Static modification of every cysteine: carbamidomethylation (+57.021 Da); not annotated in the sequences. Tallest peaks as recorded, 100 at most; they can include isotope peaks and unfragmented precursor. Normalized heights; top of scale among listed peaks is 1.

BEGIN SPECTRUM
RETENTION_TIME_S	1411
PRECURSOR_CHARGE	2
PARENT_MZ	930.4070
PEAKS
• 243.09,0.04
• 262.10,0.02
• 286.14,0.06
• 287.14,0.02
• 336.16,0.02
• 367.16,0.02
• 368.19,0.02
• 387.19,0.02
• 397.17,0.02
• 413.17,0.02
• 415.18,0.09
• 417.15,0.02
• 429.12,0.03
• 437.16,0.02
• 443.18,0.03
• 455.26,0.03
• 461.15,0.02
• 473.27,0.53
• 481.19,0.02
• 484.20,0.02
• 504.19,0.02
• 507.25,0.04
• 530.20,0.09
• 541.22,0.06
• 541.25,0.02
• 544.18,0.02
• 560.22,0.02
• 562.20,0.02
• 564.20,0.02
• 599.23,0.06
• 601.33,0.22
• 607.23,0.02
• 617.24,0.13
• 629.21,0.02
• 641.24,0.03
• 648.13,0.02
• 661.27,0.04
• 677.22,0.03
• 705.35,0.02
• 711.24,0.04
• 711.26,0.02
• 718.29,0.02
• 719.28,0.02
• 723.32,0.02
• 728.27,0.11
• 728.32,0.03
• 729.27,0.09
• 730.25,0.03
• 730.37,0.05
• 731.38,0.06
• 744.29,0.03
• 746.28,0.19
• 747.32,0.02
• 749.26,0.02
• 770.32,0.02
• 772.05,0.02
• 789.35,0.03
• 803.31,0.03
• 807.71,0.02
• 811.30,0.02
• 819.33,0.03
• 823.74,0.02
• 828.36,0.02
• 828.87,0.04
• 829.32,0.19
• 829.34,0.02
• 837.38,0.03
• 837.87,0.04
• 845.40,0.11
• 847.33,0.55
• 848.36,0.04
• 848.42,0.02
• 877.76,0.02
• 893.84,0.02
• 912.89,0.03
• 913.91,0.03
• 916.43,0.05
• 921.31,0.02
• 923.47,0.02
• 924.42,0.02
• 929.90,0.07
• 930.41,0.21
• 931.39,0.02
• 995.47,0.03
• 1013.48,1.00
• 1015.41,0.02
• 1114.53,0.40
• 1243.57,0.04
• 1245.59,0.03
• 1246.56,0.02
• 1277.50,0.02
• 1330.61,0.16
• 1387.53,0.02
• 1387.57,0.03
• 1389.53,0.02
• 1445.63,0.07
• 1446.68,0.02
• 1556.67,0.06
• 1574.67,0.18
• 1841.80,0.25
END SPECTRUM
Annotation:
473.27  y4
601.33  y5 +Q
730.37  y6 +E
845.40  y7 +D
916.43  y8 +A
1013.48  y9 +P
507.25  y9++
1114.53  y10 +T
1243.57  y11 +E
1330.61  y12 +S
1445.63  y13 +D
723.32  y13++
1574.67  y14 +E
837.38  y15++ +V
286.14  b3 +DAV
415.18  b4 +E
530.20  b5 +D
617.24  b6 +S
746.28  b7 +E
847.33  b8 +T
1015.41  b10 +PA
1387.53  b13 +DEQ
455.26  y4-H2O
828.36  y7-NH3
995.47  y9-H2O
1556.67  y14-H2O
397.17  b4-H2O
599.23  b6-H2O
728.27  b7-H2O
829.32  b8-H2O
819.33  a8
930.41  precursor++
413.17  int(PADE)
461.15  int(EDSE)
541.22  int(PADEQ)
287.14  b3 M+1
729.27  b7-H2O M+1
837.87  y15++ M+1
ID: DAVEDSETPADEQPTQK [near certain, 99%]
PTMs: none | Elemental formula: C75H118N20O35 | Calculated mass: 1858.8068 Da | Cleavages seen: 12 of 16 | From protein: Amyloid beta (A4) precursor-like protein 2 (aplp2, A0A8C9Z3J9) | Position in protein: 232-248 | Measured neutral mass: 1858.799 Da | Residues whose order the peaks leave open: D1-A2, P14-K17

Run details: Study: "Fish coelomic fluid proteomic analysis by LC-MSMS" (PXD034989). Peptides were produced with trypsin as the protease. Source instrument: timsTOF Pro.